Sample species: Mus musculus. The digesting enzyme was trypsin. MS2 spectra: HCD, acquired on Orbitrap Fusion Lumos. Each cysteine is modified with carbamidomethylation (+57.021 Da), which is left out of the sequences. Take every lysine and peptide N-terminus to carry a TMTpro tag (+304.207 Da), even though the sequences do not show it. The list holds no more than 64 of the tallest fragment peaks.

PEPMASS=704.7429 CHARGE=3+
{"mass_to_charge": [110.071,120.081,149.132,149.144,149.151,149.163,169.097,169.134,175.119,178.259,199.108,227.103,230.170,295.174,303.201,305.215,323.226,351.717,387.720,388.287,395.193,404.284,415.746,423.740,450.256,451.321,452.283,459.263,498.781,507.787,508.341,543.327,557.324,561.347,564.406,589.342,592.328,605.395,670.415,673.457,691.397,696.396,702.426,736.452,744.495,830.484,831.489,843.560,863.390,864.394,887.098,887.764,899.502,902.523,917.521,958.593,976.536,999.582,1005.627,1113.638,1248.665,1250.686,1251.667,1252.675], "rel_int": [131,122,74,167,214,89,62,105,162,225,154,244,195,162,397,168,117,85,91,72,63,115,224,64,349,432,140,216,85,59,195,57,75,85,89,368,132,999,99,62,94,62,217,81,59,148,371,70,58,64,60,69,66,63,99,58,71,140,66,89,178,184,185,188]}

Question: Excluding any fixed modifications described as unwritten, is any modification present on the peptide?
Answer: No, none to report.

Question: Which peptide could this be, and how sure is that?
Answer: FHIQSPVPAPEPGK (confidence 0.99)

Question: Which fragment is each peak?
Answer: 451.321 y1 | 508.341 y2 | 605.395 y3 | 303.201 y3^2+ | 831.489 y5 | 902.523 y6 | 999.582 y7 | 452.283 b1 | 589.342 b2 | 295.174 b2^2+ | 702.426 b3 | 351.717 b3^2+ | 830.484 b4 | 415.746 b4^2+ | 917.521 b5 | 459.263 b5^2+ | 507.787 b6^2+ | 1113.638 b7 | 557.324 b7^2+ | 899.502 b5-18 | 450.256 b5-18^2+ | 498.781 b6-18^2+ | 561.347 a2 | 169.097 internal PA | 199.108 internal PE-28 | 227.103 internal PE | 395.193 internal PAPE | 110.071 H immonium | 120.081 F immonium | 305.215 tag ion

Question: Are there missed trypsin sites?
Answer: Zero missed sites.

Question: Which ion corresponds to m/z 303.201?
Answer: The signal at m/z 303.201 corresponds to y3^2+, namely the last 3 residues (PGK), charge 2+.

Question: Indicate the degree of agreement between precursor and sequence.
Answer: Calc. m/z 704.7414, error +2.1 ppm.